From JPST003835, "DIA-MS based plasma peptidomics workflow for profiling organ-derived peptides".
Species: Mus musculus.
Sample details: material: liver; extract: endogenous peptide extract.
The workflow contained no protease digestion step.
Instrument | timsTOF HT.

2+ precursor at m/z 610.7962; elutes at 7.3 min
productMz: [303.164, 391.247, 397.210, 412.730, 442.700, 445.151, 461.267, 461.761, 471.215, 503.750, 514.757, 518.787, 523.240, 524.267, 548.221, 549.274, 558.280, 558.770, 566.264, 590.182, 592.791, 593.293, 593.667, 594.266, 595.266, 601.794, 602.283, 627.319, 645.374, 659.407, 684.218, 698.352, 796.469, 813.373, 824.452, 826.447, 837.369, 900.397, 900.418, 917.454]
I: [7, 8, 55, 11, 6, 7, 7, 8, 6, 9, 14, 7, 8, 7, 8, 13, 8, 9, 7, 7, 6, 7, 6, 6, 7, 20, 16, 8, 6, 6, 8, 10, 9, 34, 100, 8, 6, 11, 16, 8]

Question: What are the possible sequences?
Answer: RHFWADSKSS (99%)

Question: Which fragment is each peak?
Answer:
ion	m/z
b6	813.373
p-H2O(2+)	601.794
p-NH3(2+)	602.283
b7	900.418
b8(2+)	514.757
b9-H2O(2+)	549.274
b5	698.352
y5	523.240
b9(2+)	558.280
b4	627.319
y3-H2O	303.164
int(HFW)	471.215
y6	594.266